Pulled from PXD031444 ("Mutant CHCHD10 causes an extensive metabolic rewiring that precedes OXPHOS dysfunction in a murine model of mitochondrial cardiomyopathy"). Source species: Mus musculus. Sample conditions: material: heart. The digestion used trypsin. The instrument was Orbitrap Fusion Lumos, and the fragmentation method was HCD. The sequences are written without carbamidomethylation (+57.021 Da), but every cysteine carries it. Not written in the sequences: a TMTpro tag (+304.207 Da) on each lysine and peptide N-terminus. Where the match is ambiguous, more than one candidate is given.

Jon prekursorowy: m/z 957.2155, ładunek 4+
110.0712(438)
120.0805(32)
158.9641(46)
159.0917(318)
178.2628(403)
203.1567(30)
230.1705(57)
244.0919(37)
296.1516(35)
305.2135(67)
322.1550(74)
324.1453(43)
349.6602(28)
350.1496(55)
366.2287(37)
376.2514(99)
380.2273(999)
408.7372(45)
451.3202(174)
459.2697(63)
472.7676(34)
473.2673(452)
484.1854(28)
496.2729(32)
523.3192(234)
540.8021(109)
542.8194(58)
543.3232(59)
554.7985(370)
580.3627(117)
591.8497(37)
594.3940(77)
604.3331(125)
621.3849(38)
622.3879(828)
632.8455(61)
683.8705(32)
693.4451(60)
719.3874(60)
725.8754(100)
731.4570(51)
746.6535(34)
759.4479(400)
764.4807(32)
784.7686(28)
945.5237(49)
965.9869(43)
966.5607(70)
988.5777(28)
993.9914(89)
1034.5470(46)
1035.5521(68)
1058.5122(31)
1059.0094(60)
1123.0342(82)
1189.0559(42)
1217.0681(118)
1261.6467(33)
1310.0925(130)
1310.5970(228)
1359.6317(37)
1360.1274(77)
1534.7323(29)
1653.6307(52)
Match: AFVHWYVGEGMEEGEFSEAREDMAALEK, probability 99%
PTMs: only the fixed ones
Elemental formula: C158[13C]14H255N37[15N]4O53S2
Precursor error: +0.5 ppm
Share of listed intensity explained: 81%
Bond coverage: 20 of 27
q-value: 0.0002
Neutral mass: 3824.833 Da
Residues whose order the peaks leave open: G14-E18, R20-D22, M23-A24
Explained peaks: y1 +K (451.3202); y2 +E (580.3627); y3 +L (693.4451); y4 +A (764.4807); y6 +MA (966.5607); y9(2+) +RED (683.8705); y10(2+) +A (719.3874); y15(2+) (993.9914); y16(2+) +E (1058.5122); y17(2+) +E (1123.0342); y19(2+) +GM (1217.0681); y21(2+) +GE (1310.0925); y22(2+) +V (1359.6317); b1 +A (376.2514); b2 +F (523.3192); b3 +V (622.3879); b4 +H (759.4479); b4(2+) (380.2273); b5 +W (945.5237); b5(2+) (473.2673); b6(2+) +Y (554.7985); b7(2+) +V (604.3331); b8(2+) +G (632.8455); b10(2+) +EG (725.8754); a3 (594.3940); a4 (731.4570); internal-GEG (244.0919); internal-HW-CO (296.1516); internal-WY-CO (322.1550); internal-HW (324.1453); internal-WY (350.1496); immonium H (110.0712); immonium F (120.0805); immonium W (159.0917); intact tag (305.2135); y16(2+)+i (1059.0094); y21(2+)+i (1310.5970); y22(2+)+i (1360.1274)